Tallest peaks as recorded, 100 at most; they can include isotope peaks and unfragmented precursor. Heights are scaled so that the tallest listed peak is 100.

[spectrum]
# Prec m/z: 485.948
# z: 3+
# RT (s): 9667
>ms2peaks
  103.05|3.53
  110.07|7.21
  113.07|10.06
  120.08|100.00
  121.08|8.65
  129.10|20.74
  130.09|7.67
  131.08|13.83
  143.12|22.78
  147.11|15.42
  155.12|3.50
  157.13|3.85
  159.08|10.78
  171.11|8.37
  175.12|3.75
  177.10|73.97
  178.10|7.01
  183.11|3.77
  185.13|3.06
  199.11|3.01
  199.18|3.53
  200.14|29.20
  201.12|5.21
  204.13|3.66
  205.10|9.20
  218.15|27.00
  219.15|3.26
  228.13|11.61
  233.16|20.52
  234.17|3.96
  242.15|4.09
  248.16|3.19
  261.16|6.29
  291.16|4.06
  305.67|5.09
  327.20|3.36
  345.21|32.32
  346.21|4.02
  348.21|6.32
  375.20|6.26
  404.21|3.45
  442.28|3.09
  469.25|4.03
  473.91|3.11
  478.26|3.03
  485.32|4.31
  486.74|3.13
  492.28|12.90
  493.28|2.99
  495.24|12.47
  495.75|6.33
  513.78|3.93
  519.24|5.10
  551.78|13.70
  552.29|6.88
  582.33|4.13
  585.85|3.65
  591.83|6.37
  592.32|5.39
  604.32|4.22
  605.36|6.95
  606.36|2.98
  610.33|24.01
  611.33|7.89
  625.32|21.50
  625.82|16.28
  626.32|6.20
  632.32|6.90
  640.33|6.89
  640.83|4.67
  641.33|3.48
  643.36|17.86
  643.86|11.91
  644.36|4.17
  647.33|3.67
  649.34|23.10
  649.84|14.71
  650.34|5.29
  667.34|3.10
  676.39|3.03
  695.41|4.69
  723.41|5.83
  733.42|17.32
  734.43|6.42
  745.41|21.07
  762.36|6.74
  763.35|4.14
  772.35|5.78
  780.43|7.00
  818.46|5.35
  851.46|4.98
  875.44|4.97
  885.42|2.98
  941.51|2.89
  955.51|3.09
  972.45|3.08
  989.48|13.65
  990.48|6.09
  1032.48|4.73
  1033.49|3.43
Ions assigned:
120.08,F immonium
345.21,y3
610.33,b6
143.12,a2
129.10,y1-H2O
643.36,y12++
733.42,y7
147.11,y1
492.28,y4
643.86,y12++ isotope
121.08,F immonium isotope
171.11,b2
611.33,b6 isotope
130.09,y1-NH3
780.43,b8
605.36,y5
734.43,y7 isotope
723.41,b7
305.67,b6++
851.46,b9
695.41,a7
644.36,y12++ 2nd isotope
582.33,a6
242.15,internal AIG
346.21,y3 isotope
585.85,y11++
327.20,y3-H2O
248.16,y2
676.39,y6
493.28,y4 isotope
606.36,y5 isotope
Match: GIDRPAIGALFPTK
Conf.: high
PTMs: none | Elemental formula: C67H110N18O18 | Calculated monoisotopic mass: 1454.8245 Da | Intensity explained: 40% | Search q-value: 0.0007 | Observed mass: 1454.822 Da | Order not fixed by the main ion series: G1-I2, R4-A6

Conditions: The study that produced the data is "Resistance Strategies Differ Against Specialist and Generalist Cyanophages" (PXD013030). Sample details: organism: Synechococcus; treatment: cyanophage infection. The protein sample was treated with trypsin for digestion. Instrument = Q Exactive; fragmentation = HCD.